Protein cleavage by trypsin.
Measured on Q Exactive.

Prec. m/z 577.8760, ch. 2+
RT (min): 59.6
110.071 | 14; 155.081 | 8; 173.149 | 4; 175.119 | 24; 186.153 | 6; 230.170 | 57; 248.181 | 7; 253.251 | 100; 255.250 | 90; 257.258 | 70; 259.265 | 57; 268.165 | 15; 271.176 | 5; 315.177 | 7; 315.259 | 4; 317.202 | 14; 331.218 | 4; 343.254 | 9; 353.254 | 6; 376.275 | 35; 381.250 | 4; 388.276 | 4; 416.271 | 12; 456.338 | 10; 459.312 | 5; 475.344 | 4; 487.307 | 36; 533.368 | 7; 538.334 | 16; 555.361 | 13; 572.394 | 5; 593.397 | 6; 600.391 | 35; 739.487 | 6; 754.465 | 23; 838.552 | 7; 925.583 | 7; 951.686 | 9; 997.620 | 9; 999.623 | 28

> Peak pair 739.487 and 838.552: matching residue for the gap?
They sit 99.065 apart, and that matches valine (V) (residue mass 99.068).

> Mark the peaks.
175.12,y(1)
230.17,whole tag
268.17,internal LPG
271.18,y(2)-NH3
317.20,b(1)
381.25,internal VALP
388.28,a(2)
416.27,b(2)
459.31,a(3)
487.31,b(3)
538.33,y(5)-NH3
555.36,y(5)
572.39,a(4)
600.39,b(4)
739.49,y(7)
754.47,b(6)
838.55,y(8)

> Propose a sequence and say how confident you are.
* (tmt)-SVALPGLLR (0.99)